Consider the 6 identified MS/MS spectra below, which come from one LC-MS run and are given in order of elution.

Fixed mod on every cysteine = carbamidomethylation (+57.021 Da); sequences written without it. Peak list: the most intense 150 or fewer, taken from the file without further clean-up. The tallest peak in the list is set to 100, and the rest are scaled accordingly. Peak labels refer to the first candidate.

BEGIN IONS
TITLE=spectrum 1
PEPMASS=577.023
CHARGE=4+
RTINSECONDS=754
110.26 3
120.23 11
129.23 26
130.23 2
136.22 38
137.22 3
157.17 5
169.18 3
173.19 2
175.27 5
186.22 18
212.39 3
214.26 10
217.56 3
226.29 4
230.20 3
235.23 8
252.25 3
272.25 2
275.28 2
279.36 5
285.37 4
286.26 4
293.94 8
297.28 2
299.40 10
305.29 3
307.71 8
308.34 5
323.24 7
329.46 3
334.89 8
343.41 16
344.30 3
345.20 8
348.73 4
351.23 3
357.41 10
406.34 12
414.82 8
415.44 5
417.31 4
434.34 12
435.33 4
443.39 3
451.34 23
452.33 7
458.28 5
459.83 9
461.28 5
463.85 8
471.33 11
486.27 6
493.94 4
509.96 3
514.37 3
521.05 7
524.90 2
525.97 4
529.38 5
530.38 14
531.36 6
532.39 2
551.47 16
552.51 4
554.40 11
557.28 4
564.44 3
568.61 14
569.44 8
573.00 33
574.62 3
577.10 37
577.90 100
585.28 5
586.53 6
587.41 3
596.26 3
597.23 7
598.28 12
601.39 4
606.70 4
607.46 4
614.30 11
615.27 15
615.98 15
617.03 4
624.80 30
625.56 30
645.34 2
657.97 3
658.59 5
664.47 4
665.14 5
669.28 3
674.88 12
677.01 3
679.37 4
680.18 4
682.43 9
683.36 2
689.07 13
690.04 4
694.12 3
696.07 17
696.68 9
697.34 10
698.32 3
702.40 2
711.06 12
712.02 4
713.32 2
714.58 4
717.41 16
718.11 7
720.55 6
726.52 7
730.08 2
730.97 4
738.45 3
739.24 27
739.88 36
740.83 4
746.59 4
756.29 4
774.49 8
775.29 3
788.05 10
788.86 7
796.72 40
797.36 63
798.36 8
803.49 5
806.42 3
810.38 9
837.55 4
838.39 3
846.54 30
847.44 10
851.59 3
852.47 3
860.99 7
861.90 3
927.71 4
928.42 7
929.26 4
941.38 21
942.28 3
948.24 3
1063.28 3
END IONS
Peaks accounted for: 120.23: imm(F), 136.22: imm(Y), 175.27: y1, 307.71: b5++, 323.24: y5++, 357.41: b6++, 414.82: b7++, 451.34: b4, 452.33: b4 isotope, 530.38: y4, 531.36: y4 isotope, 551.47: y9++, 597.23: b5-NH3, 614.30: b5, 624.80: y10++, 645.34: y5, 682.43: y11++, 713.32: b6, 739.24: y13++, 774.49: y6, 775.29: y6 isotope, 796.72: y14++, 810.38: b7-H2O, 846.54: y15++
ID: KANHYVN(deam)GGDFGNREDQINR, probable
Chemical formula: C96H145N33O34
Share of listed intensity explained: 25%

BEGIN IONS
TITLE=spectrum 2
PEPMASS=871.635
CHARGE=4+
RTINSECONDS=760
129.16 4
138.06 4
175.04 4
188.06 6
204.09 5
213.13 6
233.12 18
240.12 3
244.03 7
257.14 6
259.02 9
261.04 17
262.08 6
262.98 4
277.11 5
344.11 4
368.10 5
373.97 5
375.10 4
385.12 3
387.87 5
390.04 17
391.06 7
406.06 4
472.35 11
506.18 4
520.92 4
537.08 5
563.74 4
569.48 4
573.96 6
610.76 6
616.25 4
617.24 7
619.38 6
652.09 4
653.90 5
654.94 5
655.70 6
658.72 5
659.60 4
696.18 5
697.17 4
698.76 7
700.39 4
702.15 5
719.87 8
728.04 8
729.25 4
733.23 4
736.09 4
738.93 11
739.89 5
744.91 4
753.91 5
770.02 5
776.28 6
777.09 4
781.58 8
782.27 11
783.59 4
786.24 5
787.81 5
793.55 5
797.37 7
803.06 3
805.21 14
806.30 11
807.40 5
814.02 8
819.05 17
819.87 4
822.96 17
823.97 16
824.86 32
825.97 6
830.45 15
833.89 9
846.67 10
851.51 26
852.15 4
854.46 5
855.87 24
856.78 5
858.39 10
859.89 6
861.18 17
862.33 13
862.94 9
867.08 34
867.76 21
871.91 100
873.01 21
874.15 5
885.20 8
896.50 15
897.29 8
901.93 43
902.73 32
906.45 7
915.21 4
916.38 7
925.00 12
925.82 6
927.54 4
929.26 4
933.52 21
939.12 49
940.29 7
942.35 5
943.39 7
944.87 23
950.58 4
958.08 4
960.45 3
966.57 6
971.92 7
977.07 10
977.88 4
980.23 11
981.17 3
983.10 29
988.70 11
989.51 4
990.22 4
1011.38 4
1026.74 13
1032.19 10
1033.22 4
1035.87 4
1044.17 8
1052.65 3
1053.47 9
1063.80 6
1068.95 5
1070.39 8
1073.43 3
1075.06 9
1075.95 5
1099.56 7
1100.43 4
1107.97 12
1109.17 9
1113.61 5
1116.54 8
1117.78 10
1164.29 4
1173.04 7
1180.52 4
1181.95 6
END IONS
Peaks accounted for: 175.04: y1, 233.12: a2, 261.04: b2, 390.04: b3, 506.18: y4, 537.08: b4, 619.38: y5, 652.09: b5, 805.21: y7, 830.45: y20+++, 861.18: y14++, 925.00: y15++, 942.35: y8, 944.87: y23+++, 983.10: y24+++, 1053.47: y9-NH3 or y17++, 1070.39: y9, 1075.06: b26+++ or y26+++, 1180.52: y10-H2O
ID: MEEM(ox)DQSQQQQQQQQHQ(deam)QQQHGEIMLSR, probable
Chemical formula: C137H219N47O54S3
Share of listed intensity explained: 16%

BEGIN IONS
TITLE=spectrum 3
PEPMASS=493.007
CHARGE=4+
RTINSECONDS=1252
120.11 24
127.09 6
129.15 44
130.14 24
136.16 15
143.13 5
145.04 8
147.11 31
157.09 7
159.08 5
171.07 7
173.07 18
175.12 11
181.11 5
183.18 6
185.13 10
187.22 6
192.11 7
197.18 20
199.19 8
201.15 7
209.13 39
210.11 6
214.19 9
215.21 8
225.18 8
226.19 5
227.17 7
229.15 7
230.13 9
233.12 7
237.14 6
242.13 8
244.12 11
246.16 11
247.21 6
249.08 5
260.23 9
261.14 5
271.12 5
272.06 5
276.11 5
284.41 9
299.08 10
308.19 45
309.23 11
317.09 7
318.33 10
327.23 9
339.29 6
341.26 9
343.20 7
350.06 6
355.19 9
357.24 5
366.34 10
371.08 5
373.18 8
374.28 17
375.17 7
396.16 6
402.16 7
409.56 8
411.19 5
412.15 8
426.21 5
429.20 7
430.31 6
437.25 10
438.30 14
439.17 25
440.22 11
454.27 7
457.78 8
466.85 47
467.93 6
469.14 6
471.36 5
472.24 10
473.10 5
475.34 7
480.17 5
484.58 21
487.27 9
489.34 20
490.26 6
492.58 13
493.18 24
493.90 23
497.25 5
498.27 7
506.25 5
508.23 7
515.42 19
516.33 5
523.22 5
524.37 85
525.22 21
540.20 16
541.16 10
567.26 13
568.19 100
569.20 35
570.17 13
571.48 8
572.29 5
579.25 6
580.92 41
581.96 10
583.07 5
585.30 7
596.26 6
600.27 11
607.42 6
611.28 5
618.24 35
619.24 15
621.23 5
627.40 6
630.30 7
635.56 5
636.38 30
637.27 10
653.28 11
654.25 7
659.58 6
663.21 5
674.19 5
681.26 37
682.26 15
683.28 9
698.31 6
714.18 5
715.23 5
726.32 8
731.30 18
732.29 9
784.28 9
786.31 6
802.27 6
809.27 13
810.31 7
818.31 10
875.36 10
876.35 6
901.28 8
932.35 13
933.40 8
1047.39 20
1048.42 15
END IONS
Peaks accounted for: 129.15: y1-H2O, 147.11: y1, 209.13: b2, 246.16: y2, 308.19: b3, 341.26: b6++, 366.34: y6++, 374.28: y3, 438.30: y8++, 439.17: b4, 466.85: y9++, 472.24: y4-NH3, 489.34: y4, 490.26: y4 isotope, 524.37: y10++, 568.19: b5, 569.20: b5 isotope, 580.92: y11++, 600.27: y5-H2O, 618.24: y5, 619.24: y5 isotope, 681.26: b6, 682.26: b6 isotope, 731.30: y6, 732.29: y6 isotope, 809.27: b7, 810.31: b7 isotope, 818.31: y7, 875.36: y8, 876.35: y8 isotope, 932.35: y9, 933.40: y9 isotope, 1047.39: y10, 1048.42: y10 isotope
ID: AHVMEIQLN(deam)GGSIEDKVK, probable
Chemical formula: C84H141N23O29S
Share of listed intensity explained: 46%

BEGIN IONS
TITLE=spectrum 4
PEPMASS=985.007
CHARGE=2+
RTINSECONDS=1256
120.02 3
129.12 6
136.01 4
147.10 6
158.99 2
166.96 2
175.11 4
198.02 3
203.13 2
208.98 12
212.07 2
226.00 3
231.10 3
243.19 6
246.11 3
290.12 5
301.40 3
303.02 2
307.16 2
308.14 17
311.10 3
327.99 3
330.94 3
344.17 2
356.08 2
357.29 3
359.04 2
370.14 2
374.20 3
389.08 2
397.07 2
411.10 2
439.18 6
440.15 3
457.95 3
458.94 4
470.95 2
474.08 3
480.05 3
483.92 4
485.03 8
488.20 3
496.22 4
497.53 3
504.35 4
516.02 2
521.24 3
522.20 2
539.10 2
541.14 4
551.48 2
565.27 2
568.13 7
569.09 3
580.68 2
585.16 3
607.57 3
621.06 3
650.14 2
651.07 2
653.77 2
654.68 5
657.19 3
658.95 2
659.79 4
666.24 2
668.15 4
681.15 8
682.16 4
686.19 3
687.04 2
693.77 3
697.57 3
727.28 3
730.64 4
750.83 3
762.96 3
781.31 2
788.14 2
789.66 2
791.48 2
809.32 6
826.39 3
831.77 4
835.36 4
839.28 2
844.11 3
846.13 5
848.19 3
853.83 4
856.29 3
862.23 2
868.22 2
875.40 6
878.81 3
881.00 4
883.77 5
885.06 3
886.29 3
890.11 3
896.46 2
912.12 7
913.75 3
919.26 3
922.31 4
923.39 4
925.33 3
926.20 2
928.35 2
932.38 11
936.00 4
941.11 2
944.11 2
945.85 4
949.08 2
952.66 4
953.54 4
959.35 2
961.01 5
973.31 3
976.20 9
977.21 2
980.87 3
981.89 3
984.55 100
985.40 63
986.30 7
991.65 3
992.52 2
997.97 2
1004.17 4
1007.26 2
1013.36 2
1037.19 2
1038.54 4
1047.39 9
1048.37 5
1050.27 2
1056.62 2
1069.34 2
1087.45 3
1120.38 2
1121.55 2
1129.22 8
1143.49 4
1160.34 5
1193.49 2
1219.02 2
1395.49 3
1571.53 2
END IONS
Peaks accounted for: 147.10: y1, 208.98: b2, 246.11: y2, 290.12: b3-H2O, 308.14: b3, 374.20: y3, 411.10: a4, 439.18: b4, 568.13: b5, 681.15: b6, 682.16: b6 isotope, 781.31: a7, 809.32: b7, 875.40: y8, 881.00: y16++, 912.12: b17++, 922.31: b8, 932.38: y9, 976.20: p-H2O++, 1047.39: y10, 1048.37: y10 isotope, 1143.49: y11-NH3
ID: AHVMEIQLN(deam)GGSIEDKVK, secure
Chemical formula: C84H141N23O29S
Share of listed intensity explained: 20%

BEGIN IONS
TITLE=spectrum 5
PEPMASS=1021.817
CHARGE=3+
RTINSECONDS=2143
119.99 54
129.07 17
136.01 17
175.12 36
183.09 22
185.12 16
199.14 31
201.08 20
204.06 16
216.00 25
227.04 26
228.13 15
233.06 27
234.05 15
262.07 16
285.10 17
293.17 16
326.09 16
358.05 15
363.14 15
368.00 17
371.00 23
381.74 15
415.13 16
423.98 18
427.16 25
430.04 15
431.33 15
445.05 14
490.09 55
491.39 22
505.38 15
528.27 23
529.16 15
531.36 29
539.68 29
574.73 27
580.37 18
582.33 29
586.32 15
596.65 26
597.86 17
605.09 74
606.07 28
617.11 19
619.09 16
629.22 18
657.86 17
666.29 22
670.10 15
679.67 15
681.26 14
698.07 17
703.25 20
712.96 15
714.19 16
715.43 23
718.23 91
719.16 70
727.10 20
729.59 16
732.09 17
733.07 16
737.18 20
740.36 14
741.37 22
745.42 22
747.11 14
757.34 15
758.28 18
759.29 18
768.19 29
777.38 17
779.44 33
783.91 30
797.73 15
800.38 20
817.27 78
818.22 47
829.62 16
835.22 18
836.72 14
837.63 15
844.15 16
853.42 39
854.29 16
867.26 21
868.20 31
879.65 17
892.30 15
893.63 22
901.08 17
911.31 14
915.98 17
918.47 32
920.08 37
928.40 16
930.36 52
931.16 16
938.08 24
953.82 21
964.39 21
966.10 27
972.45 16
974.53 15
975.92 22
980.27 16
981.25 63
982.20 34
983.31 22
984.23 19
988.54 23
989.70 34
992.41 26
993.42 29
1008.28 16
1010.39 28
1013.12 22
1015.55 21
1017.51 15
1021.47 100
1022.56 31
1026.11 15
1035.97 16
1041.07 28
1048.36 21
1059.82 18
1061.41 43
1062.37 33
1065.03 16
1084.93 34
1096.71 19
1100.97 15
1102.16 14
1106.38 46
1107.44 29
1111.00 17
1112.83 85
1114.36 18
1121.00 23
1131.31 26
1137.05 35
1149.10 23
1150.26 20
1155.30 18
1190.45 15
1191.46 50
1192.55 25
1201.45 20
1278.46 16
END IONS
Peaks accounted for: 119.99: imm(F), 175.12: y1, 199.14: a2, 227.04: b2, 490.09: y4, 531.36: y9++, 539.68: b9++, 605.09: y5, 606.07: y5 isotope, 718.23: y6, 777.38: b13++, 817.27: y7, 818.22: y7 isotope, 867.26: b7, 930.36: y8, 981.25: b8, 982.20: b8 isotope, 993.42: y17++, 1061.41: y9, 1062.37: y9 isotope, 1190.45: y10, 1191.46: b10, 1192.55: b10 isotope
ID: LLQHMDENPLFNTSTMEMLVLDEADR isolated at M+1, secure
Chemical formula: C130H208N34O45S3
Share of listed intensity explained: 26%

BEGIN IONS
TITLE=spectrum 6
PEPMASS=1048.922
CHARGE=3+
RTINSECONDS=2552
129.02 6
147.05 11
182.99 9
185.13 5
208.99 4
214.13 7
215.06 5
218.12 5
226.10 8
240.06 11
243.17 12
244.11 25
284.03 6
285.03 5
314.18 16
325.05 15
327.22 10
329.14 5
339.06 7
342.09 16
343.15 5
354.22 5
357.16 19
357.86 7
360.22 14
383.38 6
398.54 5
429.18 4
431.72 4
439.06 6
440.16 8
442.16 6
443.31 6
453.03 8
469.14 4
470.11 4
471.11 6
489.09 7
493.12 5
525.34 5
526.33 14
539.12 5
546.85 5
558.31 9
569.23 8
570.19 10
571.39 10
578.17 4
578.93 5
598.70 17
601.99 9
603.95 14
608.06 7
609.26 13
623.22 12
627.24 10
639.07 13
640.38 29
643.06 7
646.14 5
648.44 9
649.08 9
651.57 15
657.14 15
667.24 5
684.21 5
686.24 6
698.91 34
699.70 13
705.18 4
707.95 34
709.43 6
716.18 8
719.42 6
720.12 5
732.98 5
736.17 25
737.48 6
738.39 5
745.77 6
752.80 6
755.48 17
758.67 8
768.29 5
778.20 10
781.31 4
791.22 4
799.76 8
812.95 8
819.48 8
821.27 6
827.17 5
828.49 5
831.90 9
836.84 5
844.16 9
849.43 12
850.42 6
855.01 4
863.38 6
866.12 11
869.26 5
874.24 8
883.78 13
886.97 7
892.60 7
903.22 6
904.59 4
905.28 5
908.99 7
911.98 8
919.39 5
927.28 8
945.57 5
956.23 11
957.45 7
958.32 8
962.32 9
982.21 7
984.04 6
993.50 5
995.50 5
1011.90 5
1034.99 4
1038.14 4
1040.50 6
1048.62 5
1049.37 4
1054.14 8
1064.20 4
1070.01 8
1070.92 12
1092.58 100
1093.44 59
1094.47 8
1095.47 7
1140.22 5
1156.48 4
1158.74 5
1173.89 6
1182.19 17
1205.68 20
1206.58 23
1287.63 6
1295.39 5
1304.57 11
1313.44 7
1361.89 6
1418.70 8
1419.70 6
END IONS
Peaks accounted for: 129.02: y1-H2O, 147.05: y1, 226.10: y2-H2O, 244.11: y2, 342.09: b3-H2O, 357.16: y3, 471.11: b4-H2O, 489.09: b4, 640.38: y6, 698.91: b13-H2O++, 707.95: b13++, 716.18: b6, 799.76: b15++, 844.16: b7, 866.12: y17++, 995.50: y9, 1038.14: y21++, 1092.58: y10, 1093.44: y10 isotope, 1205.68: y11
ID: N(deam)DEELNKLLSGVTIAQGGVLPNIQAVLLPK, probable
Chemical formula: C140H238N36O45
Share of listed intensity explained: 30%

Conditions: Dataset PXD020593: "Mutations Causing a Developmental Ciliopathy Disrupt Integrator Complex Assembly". Organisms in this study: Drosophila melanogaster and Homo sapiens. Recorded for this sample: strain: S2. The protease here was trypsin. The measurements were made on Orbitrap Fusion. Fragment m/z values are accurate only to about 0.5.